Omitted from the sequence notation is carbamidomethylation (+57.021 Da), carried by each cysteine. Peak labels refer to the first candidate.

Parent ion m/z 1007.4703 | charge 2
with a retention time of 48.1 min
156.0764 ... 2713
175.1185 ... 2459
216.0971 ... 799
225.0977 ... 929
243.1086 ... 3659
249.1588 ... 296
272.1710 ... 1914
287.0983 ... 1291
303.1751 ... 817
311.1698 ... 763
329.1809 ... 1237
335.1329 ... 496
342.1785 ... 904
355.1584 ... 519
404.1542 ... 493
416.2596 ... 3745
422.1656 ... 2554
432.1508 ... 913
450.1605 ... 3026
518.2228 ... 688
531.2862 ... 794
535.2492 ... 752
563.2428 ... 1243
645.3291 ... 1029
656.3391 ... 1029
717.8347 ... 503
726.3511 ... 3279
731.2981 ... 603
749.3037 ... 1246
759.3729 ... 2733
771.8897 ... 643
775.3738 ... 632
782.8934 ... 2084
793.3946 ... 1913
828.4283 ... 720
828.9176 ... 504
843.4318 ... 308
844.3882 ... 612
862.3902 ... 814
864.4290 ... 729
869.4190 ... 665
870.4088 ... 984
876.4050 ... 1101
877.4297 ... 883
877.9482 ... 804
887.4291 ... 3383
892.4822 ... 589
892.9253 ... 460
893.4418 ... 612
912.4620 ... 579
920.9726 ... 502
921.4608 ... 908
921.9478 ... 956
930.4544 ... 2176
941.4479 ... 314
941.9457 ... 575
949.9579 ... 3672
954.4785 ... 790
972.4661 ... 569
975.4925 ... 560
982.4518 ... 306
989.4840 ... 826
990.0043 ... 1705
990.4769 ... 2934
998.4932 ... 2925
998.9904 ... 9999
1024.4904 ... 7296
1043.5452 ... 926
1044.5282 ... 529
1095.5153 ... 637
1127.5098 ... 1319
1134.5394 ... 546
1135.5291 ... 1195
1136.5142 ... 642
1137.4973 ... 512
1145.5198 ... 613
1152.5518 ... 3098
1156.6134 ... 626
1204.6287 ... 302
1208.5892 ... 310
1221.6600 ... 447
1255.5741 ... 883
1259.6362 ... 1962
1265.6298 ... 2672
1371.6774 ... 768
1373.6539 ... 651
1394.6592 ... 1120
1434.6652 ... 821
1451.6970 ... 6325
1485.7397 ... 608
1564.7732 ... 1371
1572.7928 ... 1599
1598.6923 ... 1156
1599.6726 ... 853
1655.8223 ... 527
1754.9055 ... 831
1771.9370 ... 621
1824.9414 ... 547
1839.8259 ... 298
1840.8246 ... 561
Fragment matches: y1+ +R = 175.1185 | y2+ +Q = 303.1751 | y3+ +L = 416.2596 | y4+ +D = 531.2862 | y5+ +N = 645.3291 | y6+ +N = 759.3729 | y7+ +Q = 887.4291 | y8+ +H = 1024.4904 | y9+ +Q = 1152.5518 | y10+ +L = 1265.6298 | y11+ +E = 1394.6592 | y12+ +G = 1451.6970 | y12++ = 726.3511 | y13+ +I = 1564.7732 | y13++ = 782.8934 | y14++ +Y = 864.4290 | y15++ +G = 892.9253 | y17++ +GG = 949.9579 | b4+ = 287.0983 | b5+ +Y = 450.1605 | b6+ +I = 563.2428 | b8+ +GE = 749.3037 | b9+ +L = 862.3902 | b11+ +QH = 1127.5098 | b12+ +Q = 1255.5741 | b15+ +NND = 1598.6923 | b17+ +LQ = 1839.8259 | y7-H2O+ = 869.4190 | y7-NH3+ = 870.4088 | y9-H2O+ = 1134.5394 | y9-NH3+ = 1135.5291 | y12-NH3+ = 1434.6652 | y12-NH3++ = 717.8347 | y17-NH3++ = 941.4479 | b5-H2O+ = 432.1508 | b8-H2O+ = 731.2981 | b9-H2O+ = 844.3882 | a5+ = 422.1656 | a6+ = 535.2492 | int QN = 243.1086 | int GGGY = 335.1329 | y17-NH3++ isotope = 941.9457 | b17+ isotope = 1840.8246
Best match: DGGGYIGELQHQNNDLQR
Confidence: 0.99
Other candidates: -
Chemical formula: C83H128N28O31 | Cleavages seen: 16 of 17 | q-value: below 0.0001 | Taxon: Nasonia vitripennis | Neutral mass: 2012.926 Da

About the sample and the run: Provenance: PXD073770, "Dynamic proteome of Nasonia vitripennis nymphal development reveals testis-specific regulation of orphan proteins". Source organism: Nasonia vitripennis. Protein digestion was performed with trypsin. Tandem mass spectra were obtained on Q Exactive HF.